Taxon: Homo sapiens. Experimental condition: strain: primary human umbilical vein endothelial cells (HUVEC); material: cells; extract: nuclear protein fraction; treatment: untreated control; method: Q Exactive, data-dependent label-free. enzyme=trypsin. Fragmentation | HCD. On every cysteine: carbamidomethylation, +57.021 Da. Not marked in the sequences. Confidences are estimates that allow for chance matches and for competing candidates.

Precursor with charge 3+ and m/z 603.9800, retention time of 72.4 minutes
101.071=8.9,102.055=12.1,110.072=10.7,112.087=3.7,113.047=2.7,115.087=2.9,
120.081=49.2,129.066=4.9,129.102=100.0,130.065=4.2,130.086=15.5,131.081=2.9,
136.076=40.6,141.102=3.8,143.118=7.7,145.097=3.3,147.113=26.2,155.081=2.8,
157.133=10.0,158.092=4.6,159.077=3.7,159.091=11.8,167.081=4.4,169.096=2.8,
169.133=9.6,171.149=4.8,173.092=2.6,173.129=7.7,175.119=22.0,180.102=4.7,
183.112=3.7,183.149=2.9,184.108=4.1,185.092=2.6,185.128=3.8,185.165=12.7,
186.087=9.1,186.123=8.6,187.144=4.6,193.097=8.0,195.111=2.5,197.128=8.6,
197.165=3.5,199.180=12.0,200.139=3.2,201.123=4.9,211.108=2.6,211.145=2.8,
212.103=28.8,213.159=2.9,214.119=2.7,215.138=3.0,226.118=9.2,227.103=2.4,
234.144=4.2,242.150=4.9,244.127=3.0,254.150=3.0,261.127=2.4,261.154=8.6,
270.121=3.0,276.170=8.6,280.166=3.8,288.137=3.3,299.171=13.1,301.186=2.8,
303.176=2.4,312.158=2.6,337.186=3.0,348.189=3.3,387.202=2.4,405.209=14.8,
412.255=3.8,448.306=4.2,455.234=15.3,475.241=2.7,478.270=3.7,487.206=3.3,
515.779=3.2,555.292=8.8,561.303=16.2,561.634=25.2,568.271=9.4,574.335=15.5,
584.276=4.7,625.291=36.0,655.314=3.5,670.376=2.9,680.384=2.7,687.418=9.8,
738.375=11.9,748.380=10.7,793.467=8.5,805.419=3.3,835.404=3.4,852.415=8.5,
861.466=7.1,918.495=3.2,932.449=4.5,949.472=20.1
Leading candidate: [+43.0058]-FKGQILMPNIGYGSNK
Confidence: secure
Mods: carbamylation on the N-terminus
Elemental formula: C81H128N22O23S
Precursor error: -3.4 ppm
Intensity explained: 45%
Cleavages seen: 9 of 15
Protein: Large ribosomal subunit protein eL32 (RPL32, P62910)
Taxon: Homo sapiens
Neutral mass: 1808.918 Da
What each peak is: 147.113 -> y1, 261.154 -> y2, 131.081 -> y2^2, 348.189 -> y3, 405.209 -> y4, 568.271 -> y5, 625.291 -> y6, 738.375 -> y7, 852.415 -> y8, 949.472 -> y9, 475.241 -> y9^2, 861.466 -> b7, 129.102 -> y1-H2O, 130.086 -> y1-NH3, 244.127 -> y2-NH3, 387.202 -> y4-H2O, 835.404 -> y8-NH3, 932.449 -> y9-NH3, 299.171 -> internal-GQI, 412.255 -> internal-GQIL, 101.071 -> imm Q, 120.081 -> imm F, 136.076 -> imm Y